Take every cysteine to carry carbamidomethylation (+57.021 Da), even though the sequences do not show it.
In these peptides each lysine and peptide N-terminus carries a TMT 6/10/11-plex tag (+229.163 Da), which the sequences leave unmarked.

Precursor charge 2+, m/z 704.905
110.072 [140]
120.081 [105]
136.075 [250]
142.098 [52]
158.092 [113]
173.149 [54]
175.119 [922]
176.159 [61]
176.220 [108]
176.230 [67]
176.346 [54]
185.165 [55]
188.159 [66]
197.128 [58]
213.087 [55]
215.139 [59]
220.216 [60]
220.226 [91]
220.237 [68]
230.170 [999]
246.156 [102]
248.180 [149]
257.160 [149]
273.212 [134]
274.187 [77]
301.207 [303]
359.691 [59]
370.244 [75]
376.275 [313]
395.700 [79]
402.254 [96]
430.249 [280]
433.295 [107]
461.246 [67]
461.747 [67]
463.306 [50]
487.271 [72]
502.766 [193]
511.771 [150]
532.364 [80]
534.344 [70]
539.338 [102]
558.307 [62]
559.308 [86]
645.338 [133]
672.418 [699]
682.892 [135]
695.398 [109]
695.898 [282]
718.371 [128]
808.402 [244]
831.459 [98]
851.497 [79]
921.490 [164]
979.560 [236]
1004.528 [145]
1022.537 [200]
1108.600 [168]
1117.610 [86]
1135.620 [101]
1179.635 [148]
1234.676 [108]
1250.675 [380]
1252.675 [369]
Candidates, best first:
* AEGASYLTLVR	99%
PTMs: only the fixed ones | Residues the ladder does not order: none
Marked peaks: imm. Y at 136.075, y1-NH3 at 158.092, y1 at 175.119, int(LT-H2O) at 197.128, int(LT) at 215.139, tag ion at 230.170, y2-NH3 at 257.160, a1 at 273.212, y2 at 274.187, b1 at 301.207, y3-NH3 at 370.244, a2 at 402.254, b2 at 430.249, b3 at 487.271, b4 at 558.307, b5 at 645.338, p-H2O++ at 695.898, b6 at 808.402, y7 at 851.497, b7 at 921.490, y9 at 979.560, b8-H2O at 1004.528, b8 at 1022.537, y10 at 1108.600, b9-H2O at 1117.610, b9 at 1135.620, b10 at 1234.676

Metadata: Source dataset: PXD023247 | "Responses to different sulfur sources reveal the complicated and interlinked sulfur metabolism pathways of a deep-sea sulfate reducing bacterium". Species of origin: Oceanidesulfovibrio marinus. Recorded for this sample: run type: fraction series; strain: CS1; material: cells. Digestion of the proteins employed trypsin. For these measurements the instrument was Q Exactive Plus and fragmentation was done by HCD.